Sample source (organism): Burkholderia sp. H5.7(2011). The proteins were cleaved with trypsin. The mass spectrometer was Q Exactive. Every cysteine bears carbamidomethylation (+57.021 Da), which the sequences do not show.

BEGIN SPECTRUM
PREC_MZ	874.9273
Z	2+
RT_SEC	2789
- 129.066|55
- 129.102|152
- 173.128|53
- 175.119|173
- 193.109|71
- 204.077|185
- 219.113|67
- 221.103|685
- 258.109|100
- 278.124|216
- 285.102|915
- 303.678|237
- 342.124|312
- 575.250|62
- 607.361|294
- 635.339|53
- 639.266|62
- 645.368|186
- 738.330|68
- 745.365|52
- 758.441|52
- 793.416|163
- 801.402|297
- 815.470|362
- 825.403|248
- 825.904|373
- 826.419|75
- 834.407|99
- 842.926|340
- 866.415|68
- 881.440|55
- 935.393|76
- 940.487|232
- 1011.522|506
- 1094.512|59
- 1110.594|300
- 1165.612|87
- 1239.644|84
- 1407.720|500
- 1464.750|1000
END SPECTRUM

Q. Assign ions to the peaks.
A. y(1) at 175.12, y(5) at 607.36, y(7) at 793.42, y(8) at 940.49, y(9) at 1011.52, y(10) at 1110.59, y(11) at 1239.64, y(13) at 1407.72, y(14) at 1464.75, y(15)²⁺ at 801.40, b(2) at 285.10, b(3) at 342.12, b(6) at 639.27, b(7) at 738.33, b(2)-CH4SO at 221.10, b(3)-CH4SO at 278.12, b(8)-CH4SO at 745.37, precursor-CH4SO²⁺ at 842.93, precursor-NH3²⁺ at 866.42, int(AF) at 219.11

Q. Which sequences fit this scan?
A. M(+15.99)HGPAEVAFADTLFAR 99%

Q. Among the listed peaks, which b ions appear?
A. b2, b3, b6 and b7.

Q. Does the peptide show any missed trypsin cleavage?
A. Missed cleavages: none.

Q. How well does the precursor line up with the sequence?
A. m/z calculated: 874.9249. Resulting error: +2.8 ppm.